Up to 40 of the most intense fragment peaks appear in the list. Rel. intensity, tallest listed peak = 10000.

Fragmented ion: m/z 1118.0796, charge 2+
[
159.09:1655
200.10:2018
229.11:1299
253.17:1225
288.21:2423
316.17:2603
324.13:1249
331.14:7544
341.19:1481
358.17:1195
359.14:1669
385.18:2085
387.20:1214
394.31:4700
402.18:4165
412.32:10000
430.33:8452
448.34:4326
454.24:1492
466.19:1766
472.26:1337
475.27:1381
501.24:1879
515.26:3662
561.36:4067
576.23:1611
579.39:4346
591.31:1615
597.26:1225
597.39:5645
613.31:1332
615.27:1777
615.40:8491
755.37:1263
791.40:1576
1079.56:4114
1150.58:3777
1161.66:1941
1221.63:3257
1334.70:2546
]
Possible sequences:
- AQMALWTVLAAPLFMSTDLR (prob. 99%)
Theoretical neutral mass: 2234.1592 Da
Error: -6.5 ppm
Share of listed intensity explained: 35%
Residues the ladder does not order: A1-Q2, W6-V8, P12-M15, S16-D18, L19-R20
Assigned peaks:
[
159.09:1655 (W immonium)
200.10:2018 (b2)
229.11:1299 (n/a)
253.17:1225 (n/a)
288.21:2423 (y2)
316.17:2603 (int MAL)
324.13:1249 (n/a)
331.14:7544 (b3)
341.19:1481 (n/a)
358.17:1195 (n/a)
359.14:1669 (n/a)
385.18:2085 (n/a)
387.20:1214 (int WTV)
394.31:4700 (n/a)
402.18:4165 (b4)
412.32:10000 (n/a)
430.33:8452 (n/a)
448.34:4326 (n/a)
454.24:1492 (n/a)
466.19:1766 (n/a)
472.26:1337 (int ALWT)
475.27:1381 (n/a)
501.24:1879 (n/a)
515.26:3662 (b5)
561.36:4067 (n/a)
576.23:1611 (n/a)
579.39:4346 (n/a)
591.31:1615 (y5)
597.26:1225 (n/a)
597.39:5645 (n/a)
613.31:1332 (n/a)
615.27:1777 (n/a)
615.40:8491 (n/a)
755.37:1263 (n/a)
791.40:1576 (n/a)
1079.56:4114 (y9)
1150.58:3777 (y10)
1161.66:1941 (n/a)
1221.63:3257 (y11)
1334.70:2546 (y12)
]

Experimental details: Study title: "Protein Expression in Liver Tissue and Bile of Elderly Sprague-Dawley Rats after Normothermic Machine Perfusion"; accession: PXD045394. Source organism: Rattus norvegicus. Recorded for this sample: strain: Sprague-Dawley; material: liver tissue. Cleavage enzyme: trypsin. Instrument used: impact II.